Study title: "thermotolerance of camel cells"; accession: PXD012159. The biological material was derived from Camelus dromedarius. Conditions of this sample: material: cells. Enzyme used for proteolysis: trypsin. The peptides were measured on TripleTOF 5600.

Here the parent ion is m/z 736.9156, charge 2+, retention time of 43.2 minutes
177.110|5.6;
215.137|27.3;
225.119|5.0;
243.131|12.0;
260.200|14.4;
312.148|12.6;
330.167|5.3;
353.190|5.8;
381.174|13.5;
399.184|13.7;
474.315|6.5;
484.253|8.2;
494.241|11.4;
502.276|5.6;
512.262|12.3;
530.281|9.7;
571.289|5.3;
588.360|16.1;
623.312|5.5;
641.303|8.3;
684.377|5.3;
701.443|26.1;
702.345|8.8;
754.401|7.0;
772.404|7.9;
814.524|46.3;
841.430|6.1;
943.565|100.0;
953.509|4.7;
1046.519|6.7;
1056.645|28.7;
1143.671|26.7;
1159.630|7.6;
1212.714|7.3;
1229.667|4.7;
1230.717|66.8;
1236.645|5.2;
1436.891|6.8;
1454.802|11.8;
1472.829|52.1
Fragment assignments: a2 at 215.14; b2-H2O at 225.12; b2 at 243.13; y2 at 260.20; b3-H2O at 312.15; b3 at 330.17; b4-H2O at 399.18; y4 at 474.32; a5 at 502.28; b5-H2O at 512.26; b5 at 530.28; y5 at 588.36; b6-H2O at 641.30; y6 at 701.44; b7-H2O at 754.40; b7 at 772.40; y7 at 814.52; y8 at 943.57; y9 at 1056.65; y10 at 1143.67; y11-H2O at 1212.71; y11 at 1230.72; p at 1472.83
Plausible peptides:
1. ELSSLELLNTLLK	0.90
Modified residues: none
Chemical formula: C66H117N15O22
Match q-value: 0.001
Species: Camelus dromedarius
Order taken from the database: E1-L2, T10-L11, L12-K13